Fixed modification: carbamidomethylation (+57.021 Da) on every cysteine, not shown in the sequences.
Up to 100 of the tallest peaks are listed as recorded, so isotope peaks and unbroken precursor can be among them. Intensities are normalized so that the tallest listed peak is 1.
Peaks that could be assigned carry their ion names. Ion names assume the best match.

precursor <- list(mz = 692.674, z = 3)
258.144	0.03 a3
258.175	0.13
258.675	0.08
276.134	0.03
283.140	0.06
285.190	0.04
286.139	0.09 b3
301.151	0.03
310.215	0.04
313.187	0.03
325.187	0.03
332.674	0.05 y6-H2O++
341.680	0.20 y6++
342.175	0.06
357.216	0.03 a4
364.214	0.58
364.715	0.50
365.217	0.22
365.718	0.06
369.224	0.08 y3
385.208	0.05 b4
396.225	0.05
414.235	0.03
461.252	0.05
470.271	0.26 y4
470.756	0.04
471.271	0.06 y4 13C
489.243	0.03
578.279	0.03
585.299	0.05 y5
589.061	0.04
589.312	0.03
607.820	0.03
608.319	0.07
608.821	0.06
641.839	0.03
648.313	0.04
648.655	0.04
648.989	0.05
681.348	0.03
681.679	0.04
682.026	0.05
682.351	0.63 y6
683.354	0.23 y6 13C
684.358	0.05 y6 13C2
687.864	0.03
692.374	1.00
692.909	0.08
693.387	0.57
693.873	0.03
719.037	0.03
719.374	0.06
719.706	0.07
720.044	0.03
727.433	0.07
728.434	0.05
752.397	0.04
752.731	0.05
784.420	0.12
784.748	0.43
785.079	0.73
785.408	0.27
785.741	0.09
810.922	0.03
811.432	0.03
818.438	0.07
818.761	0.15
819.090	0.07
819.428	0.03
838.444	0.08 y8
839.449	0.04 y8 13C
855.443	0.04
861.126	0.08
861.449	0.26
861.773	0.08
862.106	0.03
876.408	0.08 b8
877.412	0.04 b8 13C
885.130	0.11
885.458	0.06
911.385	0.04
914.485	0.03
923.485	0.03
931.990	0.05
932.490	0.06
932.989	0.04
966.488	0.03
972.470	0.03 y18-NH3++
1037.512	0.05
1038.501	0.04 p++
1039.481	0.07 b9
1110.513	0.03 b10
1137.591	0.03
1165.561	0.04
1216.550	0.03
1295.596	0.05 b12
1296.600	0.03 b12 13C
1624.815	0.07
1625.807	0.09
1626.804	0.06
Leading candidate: N(deam)GIVYEQAYAQGVPDTPPR
Assignment confidence: 98%
Molecular formula: C92H138N24O31; Calculated monoisotopic mass: 2074.9960 Da; Bond coverage: 11 of 18; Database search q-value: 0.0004; From protein: DNA gyrase subunit B (gyrB, O33367); Location: 150-168; Protein's organism: Myxococcus xanthus; Stretches of unproven order: N1-I3, Y5-A8, P17-R19

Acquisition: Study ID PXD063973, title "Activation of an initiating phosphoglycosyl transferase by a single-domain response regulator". Species sampled: Myxococcus xanthus DK 1622. The sample: strain: DK1622 background; material: cells. Proteins were subjected to digestion with trypsin. Mass spectrometer: Orbitrap Exploris 480. Fragmentation method: HCD.